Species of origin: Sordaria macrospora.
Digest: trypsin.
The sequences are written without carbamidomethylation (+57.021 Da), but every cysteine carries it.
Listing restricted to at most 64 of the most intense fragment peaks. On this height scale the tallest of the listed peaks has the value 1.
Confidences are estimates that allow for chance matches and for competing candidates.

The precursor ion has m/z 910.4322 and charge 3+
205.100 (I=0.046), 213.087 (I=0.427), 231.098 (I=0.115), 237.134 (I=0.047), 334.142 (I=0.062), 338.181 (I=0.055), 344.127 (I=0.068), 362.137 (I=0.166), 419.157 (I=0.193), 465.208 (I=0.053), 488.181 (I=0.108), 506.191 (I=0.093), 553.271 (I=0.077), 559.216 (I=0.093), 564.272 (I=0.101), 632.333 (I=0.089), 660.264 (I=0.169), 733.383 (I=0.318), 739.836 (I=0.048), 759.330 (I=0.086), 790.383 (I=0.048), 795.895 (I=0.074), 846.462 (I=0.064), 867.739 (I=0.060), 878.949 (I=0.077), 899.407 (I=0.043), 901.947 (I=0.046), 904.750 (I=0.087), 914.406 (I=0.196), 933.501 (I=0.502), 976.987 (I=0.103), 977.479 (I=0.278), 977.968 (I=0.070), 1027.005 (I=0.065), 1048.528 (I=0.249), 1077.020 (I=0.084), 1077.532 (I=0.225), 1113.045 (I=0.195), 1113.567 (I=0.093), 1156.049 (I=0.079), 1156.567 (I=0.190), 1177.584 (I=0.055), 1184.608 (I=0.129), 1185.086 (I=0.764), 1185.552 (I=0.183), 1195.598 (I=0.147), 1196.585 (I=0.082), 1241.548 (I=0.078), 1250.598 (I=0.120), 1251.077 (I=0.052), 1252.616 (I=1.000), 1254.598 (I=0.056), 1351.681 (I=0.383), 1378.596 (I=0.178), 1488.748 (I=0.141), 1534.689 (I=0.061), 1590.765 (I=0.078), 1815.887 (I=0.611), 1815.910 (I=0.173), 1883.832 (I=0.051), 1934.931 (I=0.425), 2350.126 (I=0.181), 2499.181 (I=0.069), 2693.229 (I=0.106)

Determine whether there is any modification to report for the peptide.
Yep: acetylation on the N-terminus.

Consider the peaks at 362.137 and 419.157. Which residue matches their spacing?
They sit 57.020 apart, and that matches glycine (G) (residue mass 57.021).

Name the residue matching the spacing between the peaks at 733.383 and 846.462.
A gap of 113.079 fits leucine or isoleucine (L/I), residue mass 113.084.

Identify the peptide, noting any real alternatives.
[Acetyl]-STMGSATVHPETHVGFDSITSQIER
Match confidence: firm, 99%
Alternative assignments: n/a

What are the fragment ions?
213.087: b2-H2O+
231.098: b2+
237.134: internal-VH
334.142: a3+
338.181: internal-TVH
344.127: b3-H2O+
362.137: b3+
419.157: b4+
465.208: internal-HPET
488.181: b5-H2O+
506.191: b5+
559.216: b6-H2O+
632.333: y5+
660.264: b7-H2O+
733.383: y6+
759.330: b8-H2O+
846.462: y7+
904.750: prec-NH3+++
914.406: b9+
933.501: y8+
976.987: y17++
1048.528: y9+
1077.020: y19++
1156.049: y21++
1177.584: y10-H2O+
1195.598: y10+
1241.548: b12+
1252.616: y11+
1351.681: y12+
1378.596: b13+
1488.748: y13+
1534.689: b15+
1815.887: y16+
1883.832: b18+
1934.931: y17-H2O+
2350.126: y22-H2O+
2499.181: y23+

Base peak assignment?
The ion y11+ accounts for m/z 1252.616: the last 11 residues (GFDSITSQIER), charge 1+.

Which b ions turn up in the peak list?
b2, b3, b4, b5, b9, b12, b13, b15 and b18.

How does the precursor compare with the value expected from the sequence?
Calc. m/z 910.4327, error -0.5 ppm.

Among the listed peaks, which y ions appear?
y5, y6, y7, y8, y9, y10, y11, y12, y13, y16, y17, y19, y21 and y23.